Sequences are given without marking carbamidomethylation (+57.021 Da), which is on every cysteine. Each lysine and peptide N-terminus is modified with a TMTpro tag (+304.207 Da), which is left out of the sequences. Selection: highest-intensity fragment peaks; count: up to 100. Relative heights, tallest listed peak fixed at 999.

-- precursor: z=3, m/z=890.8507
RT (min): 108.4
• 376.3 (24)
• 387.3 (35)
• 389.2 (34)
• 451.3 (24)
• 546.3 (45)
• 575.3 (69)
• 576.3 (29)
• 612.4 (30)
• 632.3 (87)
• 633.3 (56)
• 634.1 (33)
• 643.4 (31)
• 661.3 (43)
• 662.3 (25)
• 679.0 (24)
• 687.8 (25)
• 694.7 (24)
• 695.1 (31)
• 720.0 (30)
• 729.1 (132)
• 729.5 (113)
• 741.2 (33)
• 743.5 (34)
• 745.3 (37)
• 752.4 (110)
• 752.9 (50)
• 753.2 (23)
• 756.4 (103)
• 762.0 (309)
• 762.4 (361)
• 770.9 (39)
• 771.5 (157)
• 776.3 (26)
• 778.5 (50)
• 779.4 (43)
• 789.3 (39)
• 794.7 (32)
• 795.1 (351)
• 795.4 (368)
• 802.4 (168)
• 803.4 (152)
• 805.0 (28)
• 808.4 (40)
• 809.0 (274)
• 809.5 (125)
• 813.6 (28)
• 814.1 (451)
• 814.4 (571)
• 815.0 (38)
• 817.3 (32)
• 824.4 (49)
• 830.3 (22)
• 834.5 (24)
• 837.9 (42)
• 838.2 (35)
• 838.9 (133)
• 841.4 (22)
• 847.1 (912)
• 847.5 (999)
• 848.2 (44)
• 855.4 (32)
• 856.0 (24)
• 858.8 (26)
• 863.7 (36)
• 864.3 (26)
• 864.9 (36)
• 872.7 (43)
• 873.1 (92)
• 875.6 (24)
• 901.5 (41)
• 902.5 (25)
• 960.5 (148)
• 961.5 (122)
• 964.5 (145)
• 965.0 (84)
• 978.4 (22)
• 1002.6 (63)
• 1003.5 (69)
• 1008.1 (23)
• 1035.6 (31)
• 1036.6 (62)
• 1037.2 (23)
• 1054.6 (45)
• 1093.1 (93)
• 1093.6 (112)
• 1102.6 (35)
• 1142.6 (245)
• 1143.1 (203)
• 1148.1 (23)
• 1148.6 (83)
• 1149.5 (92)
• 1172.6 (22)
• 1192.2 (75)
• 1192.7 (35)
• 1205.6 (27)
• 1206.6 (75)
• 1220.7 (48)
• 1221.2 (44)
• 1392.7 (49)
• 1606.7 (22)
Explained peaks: 376.3 b1, 387.3 y4, 743.5 y8, 752.4 b8++, 809.0 b9++, 964.5 b12++, 1008.1 b13++, 1054.6 y11, 1093.1 b15++, 1142.6 b16++, 1148.6 y19++, 1192.2 b17++, 1220.7 b18++
Sequence: APAKDPWELPDVSGLVVGVL [90%]
Modified residues: only the fixed ones; Chemical formula: C112[13C]14H202N24[15N]4O34; Monoisotopic mass: 2669.5289 Da; Mass error: +0.5 ppm; Bond coverage: 9 of 19; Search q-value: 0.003; From protein: NADPH-dependent F420 reductase (KY5_2261c, A0A291Q6D1); Protein positions: 18-37; Observed mass: 2669.530 Da; Residues whose order the peaks leave open: P2-E8, P10-V12, G14-L15, V19-L20

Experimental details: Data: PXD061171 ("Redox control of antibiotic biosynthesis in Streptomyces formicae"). The sample analysed here came from Streptomyces formicae. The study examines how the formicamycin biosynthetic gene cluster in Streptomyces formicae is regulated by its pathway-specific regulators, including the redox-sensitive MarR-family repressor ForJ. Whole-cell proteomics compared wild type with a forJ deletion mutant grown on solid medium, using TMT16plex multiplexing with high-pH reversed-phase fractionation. The sample: material: whole-cell biomass; medium: SFM agar; time: 5 days growth. Digestion was done with trypsin. Precursors were fragmented using CID; instrument: Orbitrap Eclipse. MS2 resolution: low (0.5 m/z tolerance).